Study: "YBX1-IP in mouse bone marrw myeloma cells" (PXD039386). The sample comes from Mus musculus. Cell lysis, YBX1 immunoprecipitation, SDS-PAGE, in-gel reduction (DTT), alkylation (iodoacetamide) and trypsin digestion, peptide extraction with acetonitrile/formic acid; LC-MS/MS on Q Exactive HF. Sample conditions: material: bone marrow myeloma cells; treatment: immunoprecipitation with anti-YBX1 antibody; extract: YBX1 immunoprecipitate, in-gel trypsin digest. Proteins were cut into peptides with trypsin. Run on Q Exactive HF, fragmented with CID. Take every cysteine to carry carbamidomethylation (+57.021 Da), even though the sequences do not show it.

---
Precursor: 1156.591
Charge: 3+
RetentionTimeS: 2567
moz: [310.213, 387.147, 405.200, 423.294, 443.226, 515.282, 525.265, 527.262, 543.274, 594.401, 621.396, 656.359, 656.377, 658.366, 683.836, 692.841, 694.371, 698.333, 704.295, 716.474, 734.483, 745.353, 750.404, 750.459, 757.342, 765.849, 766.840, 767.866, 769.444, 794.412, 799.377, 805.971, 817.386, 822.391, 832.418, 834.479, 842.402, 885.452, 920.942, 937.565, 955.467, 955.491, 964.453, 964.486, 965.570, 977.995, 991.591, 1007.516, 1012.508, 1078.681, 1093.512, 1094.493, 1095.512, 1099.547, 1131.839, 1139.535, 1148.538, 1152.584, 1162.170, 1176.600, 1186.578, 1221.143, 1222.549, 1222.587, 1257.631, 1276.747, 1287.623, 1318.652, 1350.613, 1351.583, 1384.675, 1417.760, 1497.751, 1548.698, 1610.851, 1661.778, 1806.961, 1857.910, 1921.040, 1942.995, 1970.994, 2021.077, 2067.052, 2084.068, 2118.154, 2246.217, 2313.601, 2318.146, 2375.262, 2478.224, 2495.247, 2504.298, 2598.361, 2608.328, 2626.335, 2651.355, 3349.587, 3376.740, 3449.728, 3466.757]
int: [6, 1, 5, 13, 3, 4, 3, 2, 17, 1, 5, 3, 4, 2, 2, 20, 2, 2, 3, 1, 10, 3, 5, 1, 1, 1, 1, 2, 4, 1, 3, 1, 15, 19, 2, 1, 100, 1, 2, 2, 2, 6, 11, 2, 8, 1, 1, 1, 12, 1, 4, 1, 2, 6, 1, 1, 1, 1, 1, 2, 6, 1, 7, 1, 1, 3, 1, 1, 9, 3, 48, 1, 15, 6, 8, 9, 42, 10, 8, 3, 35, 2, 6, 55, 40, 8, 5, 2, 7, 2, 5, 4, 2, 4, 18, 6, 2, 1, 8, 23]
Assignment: GGSLQTCIFEEQPTLPVLLPTSSGLPPGWEEK
How sure: 0.99
PTMs: only the fixed ones | Elemental formula: C156H243N37O50S | Intensity explained: 78% | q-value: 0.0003 | Source protein: E3 ubiquitin-protein ligase NEDD4 (Nedd4, P46935) | Residues: 383-414 | Observed mass: 3466.751 Da | Order not shown by the fragments: G1-Q5, T6-C7, P16-V17, P27-W29, E30-K32
Explained peaks: y7+ = 842.402, b19+ = 2084.068, y13+ = 1384.675, y17+ = 1806.961, y20+ = 2118.154, b18+ = 1970.994, y13++ = 692.841, b25+ = 2626.335, int. PTSSGL = 543.274, b8+ = 817.386, y14+ = 1497.751, int. LPVL = 423.294, y9+ = 1012.508, b9+ = 964.453, b17+ = 1857.910, b12+ = 1350.613, b15+ = 1661.778, y15+ = 1610.851, y21+ = 2246.217, y22+ = 2375.262, b11+ = 1222.549, y24+ = 2651.355, y10+ = 1099.547, int. LPV = 310.213, b14+ = 1548.698, y11+ = 1186.578, b19-NH3+ = 2067.052, y8+ = 955.491, int. PTLPVL = 621.396, b24-H2O+ = 2495.247, y3+ = 405.200, b25-H2O+ = 2608.328, y23+ = 2504.298, b10+ = 1093.512, b7+ = 704.295, b5+ = 443.226, a18+ = 1942.995, y6+ = 745.353, b8-H2O+ = 799.377, y19+ = 2021.077, a25+ = 2598.361, y13-H2O++ = 683.836, y12+ = 1287.623